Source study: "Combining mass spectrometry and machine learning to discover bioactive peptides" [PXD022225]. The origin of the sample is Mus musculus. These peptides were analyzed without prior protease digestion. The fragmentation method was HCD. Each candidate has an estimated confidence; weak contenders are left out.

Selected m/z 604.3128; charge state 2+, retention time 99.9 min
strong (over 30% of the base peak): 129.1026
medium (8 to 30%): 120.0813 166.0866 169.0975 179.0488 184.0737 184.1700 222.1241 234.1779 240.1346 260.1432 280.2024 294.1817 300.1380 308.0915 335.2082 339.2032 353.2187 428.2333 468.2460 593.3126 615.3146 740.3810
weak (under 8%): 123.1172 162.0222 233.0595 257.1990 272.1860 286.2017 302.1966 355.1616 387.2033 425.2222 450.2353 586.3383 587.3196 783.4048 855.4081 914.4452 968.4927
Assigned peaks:
| m/z | ion |
|---|---|
| 166.0866 | y1 +F |
| 294.1817 | y2 +K |
| 425.2222 | y3 +M |
| 593.3126 | y5 +PA |
| 740.3810 | y6 +F |
| 855.4081 | y7 +D |
| 968.4927 | y8 +L |
| 240.1346 | b2 +(pyro)-QK |
| 353.2187 | b3 +L |
| 468.2460 | b4 +D |
| 615.3146 | b5 +F |
| 783.4048 | b7 +PA |
| 914.4452 | b8 +M |
| 222.1241 | b2-H2O |
| 335.2082 | b3-H2O |
| 450.2353 | b4-H2O |
| 587.3196 | a5 |
| 169.0975 | internal-PA |
| 260.1432 | internal-MK |
| 300.1380 | internal-PAM |
| 428.2333 | internal-PAMK |
| 120.0813 | immonium F |
Assignment: (pyro)-QKLDFPAMKF
P(correct): 99%
Mods: cyclisation to pyroglutamate on the N-terminus
Molecular formula: C58H86N12O14S
Theoretical neutral mass: 1206.6107 Da
Bond coverage: 7 of 9
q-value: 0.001
Protein: Lactoylglutathione lyase (Glo1, Q9CPU0)
Location: 59-68
Stretches of unproven order: Q1-K2, P6-A7